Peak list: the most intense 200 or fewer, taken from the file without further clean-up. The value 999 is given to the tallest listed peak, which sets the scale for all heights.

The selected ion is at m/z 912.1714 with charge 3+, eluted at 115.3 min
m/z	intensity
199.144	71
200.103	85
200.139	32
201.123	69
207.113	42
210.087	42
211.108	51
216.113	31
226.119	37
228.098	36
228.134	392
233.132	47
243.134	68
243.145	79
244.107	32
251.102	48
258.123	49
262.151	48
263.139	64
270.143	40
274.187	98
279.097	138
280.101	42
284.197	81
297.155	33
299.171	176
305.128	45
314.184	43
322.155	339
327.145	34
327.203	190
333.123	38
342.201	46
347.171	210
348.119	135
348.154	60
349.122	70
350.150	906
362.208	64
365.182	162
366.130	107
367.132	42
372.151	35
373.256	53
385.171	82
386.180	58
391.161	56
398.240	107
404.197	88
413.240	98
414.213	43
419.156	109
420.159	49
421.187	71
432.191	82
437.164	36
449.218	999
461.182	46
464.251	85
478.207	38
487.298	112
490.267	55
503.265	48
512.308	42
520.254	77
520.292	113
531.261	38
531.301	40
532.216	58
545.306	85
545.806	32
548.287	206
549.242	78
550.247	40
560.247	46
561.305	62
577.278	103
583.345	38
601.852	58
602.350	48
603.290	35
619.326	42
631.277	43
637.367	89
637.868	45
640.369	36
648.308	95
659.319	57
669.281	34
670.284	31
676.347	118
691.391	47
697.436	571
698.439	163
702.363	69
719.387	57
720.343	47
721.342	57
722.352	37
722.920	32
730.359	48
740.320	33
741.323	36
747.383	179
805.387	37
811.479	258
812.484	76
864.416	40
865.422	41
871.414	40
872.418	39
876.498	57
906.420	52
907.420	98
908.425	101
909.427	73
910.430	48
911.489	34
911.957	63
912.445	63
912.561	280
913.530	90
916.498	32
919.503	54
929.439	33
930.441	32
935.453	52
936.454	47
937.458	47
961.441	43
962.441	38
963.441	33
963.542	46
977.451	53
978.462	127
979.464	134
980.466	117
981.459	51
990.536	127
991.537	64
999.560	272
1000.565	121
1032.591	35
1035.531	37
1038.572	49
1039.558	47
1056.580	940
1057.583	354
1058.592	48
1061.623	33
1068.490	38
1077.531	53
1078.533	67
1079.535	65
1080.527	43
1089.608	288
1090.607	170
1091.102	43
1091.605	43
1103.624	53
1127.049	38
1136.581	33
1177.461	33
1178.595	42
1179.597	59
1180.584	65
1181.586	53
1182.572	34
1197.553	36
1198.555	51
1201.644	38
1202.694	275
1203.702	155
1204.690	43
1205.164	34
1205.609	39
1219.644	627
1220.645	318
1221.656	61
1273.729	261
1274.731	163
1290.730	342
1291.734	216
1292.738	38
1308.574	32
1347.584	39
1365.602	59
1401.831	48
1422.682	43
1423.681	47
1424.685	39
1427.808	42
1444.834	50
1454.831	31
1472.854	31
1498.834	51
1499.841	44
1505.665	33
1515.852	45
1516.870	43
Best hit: unidentified
Measured neutral mass: 2733.492 Da

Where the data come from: The protease here was trypsin. The spectra come from Q Exactive HF, and fragmentation was by HCD.